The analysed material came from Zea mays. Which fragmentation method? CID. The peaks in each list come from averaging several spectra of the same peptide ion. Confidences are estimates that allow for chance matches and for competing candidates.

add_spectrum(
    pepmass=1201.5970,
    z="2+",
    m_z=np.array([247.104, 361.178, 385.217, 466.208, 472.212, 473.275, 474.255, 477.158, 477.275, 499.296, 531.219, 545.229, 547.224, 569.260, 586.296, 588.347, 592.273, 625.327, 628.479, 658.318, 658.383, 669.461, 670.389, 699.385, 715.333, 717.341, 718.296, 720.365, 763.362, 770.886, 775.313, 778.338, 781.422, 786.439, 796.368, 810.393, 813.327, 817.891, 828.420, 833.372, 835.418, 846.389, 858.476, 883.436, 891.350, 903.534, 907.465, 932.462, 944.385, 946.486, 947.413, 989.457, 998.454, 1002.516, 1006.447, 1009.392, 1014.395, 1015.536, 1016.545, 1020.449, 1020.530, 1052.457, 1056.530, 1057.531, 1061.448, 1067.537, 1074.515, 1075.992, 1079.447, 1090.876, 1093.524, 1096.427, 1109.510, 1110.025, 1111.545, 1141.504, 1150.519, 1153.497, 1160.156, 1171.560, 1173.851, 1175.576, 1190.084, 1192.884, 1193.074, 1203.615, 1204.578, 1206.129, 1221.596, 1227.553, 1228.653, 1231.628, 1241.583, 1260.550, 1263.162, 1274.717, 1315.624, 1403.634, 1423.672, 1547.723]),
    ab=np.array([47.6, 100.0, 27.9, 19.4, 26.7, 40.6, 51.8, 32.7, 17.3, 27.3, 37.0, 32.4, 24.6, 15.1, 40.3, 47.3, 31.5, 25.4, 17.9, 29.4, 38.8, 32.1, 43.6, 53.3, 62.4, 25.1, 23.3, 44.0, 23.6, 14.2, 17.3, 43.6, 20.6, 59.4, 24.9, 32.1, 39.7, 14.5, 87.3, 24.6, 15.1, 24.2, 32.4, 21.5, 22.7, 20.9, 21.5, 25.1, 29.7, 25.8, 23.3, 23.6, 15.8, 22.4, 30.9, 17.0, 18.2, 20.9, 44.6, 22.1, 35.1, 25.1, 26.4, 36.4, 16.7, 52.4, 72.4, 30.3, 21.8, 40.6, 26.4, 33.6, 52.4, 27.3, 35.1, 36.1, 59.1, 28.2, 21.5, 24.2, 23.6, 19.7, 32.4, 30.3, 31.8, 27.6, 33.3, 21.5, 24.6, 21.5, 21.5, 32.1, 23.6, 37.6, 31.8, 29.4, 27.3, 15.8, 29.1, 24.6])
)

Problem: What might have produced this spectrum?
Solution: AIALEC(cam)GILDDSEASAQAIIEGR, probability 99%

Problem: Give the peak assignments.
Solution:
ion	m/z
y3	361.178
y4	474.255
y6	658.383
y7	786.439
y10	1015.536
y12	1231.628
y21^2+	1109.510
b6	658.318
b7	715.333
b8	828.420
b10	1056.530
b11	1171.560
y16-H2O^2+	835.418
b8-H2O	810.393
p-NH3^2+	1193.074
y21^2+ iso1	1110.025

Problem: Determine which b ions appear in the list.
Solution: b6, b7, b8, b10 and b11.